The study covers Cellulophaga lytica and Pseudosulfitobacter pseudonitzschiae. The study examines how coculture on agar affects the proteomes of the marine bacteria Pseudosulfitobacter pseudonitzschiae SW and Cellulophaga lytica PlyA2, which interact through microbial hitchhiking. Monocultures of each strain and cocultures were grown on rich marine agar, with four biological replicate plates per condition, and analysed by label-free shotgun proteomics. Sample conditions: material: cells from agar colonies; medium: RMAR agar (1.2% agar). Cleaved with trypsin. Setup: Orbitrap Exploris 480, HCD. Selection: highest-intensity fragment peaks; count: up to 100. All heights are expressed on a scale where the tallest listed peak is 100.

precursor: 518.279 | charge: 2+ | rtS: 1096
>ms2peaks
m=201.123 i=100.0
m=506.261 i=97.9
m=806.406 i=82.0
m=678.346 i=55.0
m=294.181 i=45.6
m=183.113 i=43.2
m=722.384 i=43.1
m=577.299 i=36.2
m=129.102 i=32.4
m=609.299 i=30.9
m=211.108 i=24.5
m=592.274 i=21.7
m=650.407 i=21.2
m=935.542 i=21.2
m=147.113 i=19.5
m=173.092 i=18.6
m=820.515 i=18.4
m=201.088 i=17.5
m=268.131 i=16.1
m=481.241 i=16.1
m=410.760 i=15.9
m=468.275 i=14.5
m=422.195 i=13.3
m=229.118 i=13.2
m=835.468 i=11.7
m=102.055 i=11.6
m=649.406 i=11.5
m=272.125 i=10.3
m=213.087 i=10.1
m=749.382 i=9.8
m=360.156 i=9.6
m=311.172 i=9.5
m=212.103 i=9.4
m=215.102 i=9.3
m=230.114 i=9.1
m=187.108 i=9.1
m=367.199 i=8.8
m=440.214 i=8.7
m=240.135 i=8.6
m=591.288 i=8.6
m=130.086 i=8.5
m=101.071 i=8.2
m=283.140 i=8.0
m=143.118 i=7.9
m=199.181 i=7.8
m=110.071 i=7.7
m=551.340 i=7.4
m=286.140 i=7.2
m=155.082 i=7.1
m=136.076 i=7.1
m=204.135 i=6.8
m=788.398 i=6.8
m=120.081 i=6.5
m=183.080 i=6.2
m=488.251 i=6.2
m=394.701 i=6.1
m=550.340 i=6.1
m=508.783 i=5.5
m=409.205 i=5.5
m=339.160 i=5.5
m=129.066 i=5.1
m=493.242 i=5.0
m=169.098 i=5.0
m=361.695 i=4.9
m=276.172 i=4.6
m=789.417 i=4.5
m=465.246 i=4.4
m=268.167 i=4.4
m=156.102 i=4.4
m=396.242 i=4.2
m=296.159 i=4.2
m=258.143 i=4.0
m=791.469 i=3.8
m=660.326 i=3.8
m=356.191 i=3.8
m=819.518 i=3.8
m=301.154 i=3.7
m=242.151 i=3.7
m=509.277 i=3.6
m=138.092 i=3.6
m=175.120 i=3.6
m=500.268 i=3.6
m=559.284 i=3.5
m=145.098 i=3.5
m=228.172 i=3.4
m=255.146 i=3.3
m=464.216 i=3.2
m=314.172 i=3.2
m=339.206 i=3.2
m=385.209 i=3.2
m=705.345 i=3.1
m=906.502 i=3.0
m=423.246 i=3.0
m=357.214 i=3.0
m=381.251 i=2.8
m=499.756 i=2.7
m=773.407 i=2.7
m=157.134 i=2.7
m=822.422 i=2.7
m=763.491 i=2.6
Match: EAIIQNYGK
Certainty: 0.99
Mods: none; Elemental formula: C46H74N12O15; Monoisotopic mass: 1034.5397 Da; Share of listed intensity explained: 24%; Protein match: DNA topoisomerase 1 (topA, F0RCB6); Precursor neutral mass: 1034.543 Da
Fragment assignments: 101.071 [imm Q] | 102.055 [a1] | 129.102 [y1-H2O] | 130.086 [y1-NH3] | 136.076 [imm Y] | 147.113 [y1] | 173.092 [a2] | 187.108 [y2-NH3] | 201.088 [b2] | 204.135 [y2] | 296.159 [b3-H2O] | 314.172 [b3] | 356.191 [internal IQN] | 361.695 [y6++] | 367.199 [y3] | 464.216 [y4-NH3] | 481.241 [y4] | 509.277 [precursor-H2O++] | 592.274 [y5-NH3] | 609.299 [y5] | 722.384 [y6] | 835.468 [y7] | 906.502 [y8]
Probably co-isolated: VDGIVKFQK, 2+, precursor 517.31. Ions: 215.102 [b2] | 272.125 [b3] | 385.209 [b4] | 550.340 [y4] | 649.406 [y5]